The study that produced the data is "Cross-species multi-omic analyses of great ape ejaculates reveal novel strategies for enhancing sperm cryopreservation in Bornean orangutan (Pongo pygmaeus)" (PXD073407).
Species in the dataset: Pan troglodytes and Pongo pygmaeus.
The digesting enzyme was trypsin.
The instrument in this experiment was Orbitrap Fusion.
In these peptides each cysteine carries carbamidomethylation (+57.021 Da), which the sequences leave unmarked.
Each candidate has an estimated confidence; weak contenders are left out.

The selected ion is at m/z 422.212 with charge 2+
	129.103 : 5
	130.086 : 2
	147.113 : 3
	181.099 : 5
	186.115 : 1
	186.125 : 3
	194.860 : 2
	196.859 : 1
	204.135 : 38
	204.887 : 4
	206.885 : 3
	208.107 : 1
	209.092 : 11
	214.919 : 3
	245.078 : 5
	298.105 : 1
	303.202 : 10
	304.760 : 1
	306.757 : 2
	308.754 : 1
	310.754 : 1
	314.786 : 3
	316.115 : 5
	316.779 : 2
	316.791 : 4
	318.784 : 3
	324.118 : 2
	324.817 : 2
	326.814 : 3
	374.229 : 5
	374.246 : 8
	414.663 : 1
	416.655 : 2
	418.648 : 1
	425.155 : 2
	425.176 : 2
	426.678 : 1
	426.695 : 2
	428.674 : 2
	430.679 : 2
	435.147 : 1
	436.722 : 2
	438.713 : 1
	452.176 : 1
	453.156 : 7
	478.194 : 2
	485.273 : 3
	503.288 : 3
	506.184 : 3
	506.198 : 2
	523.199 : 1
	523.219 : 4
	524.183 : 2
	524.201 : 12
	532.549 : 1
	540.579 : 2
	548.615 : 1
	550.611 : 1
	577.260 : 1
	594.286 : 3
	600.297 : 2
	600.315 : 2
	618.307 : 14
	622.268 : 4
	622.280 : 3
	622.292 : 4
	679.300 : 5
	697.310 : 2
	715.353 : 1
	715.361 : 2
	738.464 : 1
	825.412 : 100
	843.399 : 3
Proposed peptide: QPDEAVGK
Match confidence: 99%
Competing matches: none found
PTMs: none
Molecular formula: C35H58N10O14
Precursor neutral mass: 842.409 Da
Residues the ladder does not order: none
Peak annotations:
129.10,y1-H2O
130.09,y1-NH3
147.11,y1
186.13,y2-H2O
204.14,y2
208.11,b2-H2O
209.09,b2-NH3
298.11,internal-DEA-H2O
303.20,y3
316.12,internal-DEA
324.12,b3-NH3
374.25,y4
452.18,b4-H2O
453.16,b4-NH3
485.27,y5-H2O
503.29,y5
523.22,b5-H2O
524.20,b5-NH3
600.30,y6-H2O
618.31,y6
622.28,b6-H2O
679.30,b7-H2O
697.31,b7
715.36,y7